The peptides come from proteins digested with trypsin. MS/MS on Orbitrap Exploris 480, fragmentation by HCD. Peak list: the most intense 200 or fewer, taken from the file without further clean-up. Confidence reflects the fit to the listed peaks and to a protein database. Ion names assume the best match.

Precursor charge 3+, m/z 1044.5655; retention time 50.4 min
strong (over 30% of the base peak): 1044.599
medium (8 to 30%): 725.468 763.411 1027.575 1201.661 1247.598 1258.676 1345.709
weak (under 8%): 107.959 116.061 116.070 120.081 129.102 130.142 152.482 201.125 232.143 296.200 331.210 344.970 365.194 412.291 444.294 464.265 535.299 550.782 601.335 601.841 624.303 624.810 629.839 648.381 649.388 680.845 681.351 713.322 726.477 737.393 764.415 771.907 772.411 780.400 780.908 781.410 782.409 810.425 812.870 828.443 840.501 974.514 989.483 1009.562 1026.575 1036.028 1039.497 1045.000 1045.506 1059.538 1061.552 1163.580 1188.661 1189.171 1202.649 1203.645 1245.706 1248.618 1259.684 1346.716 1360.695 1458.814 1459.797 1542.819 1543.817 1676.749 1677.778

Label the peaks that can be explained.
y20-NH3++ at 1027.575, y7+ at 725.468, y13+ at 1345.709, y12+ at 1258.676, b13+ at 1247.598, y11+ at 1201.661, b8+ at 763.411, b7+ at 648.381, y13+ iso1 at 1346.716, b13++ at 624.303, b14++ at 680.845, y12+ iso1 at 1259.684, b14++ iso1 at 681.351, y7+ iso1 at 726.477, b16-H2O++ at 771.907, b13++ iso1 at 624.810, b16-H2O++ iso1 at 772.411, b16++ at 780.908, y2+ at 232.143, b16++ iso1 at 781.410, y14+ at 1458.814, b15++ at 737.393, b8+ iso1 at 764.415, y3+ at 331.210, y11++ at 601.335, y4+ at 444.294, y8+ at 840.501, b5+ at 464.265, b17-H2O++ at 828.443, b14+ at 1360.695, y11++ iso1 at 601.841, b7+ iso1 at 649.388, b6+ at 535.299, b16-H2O+ at 1542.819, b10+ at 974.514, b16-H2O+ iso1 at 1543.817, y12++ at 629.839, b4+ at 365.194, LS internal at 201.125, b11+ at 1061.552, b12-H2O++ at 550.782

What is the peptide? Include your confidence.
HGGIVALDPNSGEILSLISGPTYDPALLVGR
Probability correct: 99%

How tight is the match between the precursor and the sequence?
Theoretical m/z = 1044.5627, thus error = +2.7 ppm.